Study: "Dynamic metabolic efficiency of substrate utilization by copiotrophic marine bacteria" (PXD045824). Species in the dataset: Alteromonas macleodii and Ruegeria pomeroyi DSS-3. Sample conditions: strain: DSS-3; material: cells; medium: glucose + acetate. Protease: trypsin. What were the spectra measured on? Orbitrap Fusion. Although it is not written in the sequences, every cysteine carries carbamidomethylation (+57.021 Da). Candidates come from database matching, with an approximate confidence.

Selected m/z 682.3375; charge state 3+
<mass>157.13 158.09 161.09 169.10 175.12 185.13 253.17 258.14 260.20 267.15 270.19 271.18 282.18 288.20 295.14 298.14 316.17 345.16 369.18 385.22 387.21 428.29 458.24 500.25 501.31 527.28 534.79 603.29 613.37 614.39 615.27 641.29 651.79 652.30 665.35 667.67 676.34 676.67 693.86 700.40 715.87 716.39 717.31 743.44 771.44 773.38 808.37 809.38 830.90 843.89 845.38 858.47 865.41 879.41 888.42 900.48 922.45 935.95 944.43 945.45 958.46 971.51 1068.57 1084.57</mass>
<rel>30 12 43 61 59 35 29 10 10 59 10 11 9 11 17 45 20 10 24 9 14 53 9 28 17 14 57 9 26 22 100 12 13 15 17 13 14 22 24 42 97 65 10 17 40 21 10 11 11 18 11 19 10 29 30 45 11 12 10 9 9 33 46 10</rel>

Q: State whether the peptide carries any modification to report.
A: No reportable modification.

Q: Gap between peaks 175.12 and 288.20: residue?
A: Here the gap is 113.08, a match for leucine or isoleucine (L/I) with its residue mass of 113.08.

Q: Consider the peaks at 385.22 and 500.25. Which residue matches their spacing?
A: The two peaks differ by 115.03; this matches aspartate (D), residue mass 115.03.

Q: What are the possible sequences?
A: {"LRDDDTPMSRDELAAALR": "secure"}

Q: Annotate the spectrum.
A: y1 +R 175.12, y2 +L 288.20, y5 +AAA 501.31, y7 +EL 743.44, y8 +D 858.47, y12^2 665.35, y13^2 +T 715.87, y15^2 +DD 830.90, y16^2 +D 888.42, b2 +LR 270.19, b3 +D 385.22, b4 +D 500.25, b5 +D 615.27, b11^2 651.79, b14^2 +ELA 808.37, b15^2 +A 843.89, b16^2 +A 879.41, b17^2 +L 935.95, y1-17 158.09, y2-17 271.18, y10-17 1084.57, b2-17 253.17, prec-18^3 676.34, prec-17^3 676.67, internal LA-28 157.13, internal LA 185.13
Further peaks fit a co-eluting peptide: FFPAEASGGAPALK, 2+, precursor 681.86. Ions: y2 260.20, b2 295.14, y4 428.29, y7 613.37, y8 700.40, y9 771.44, y10 900.48, y11 971.51, y12 1068.57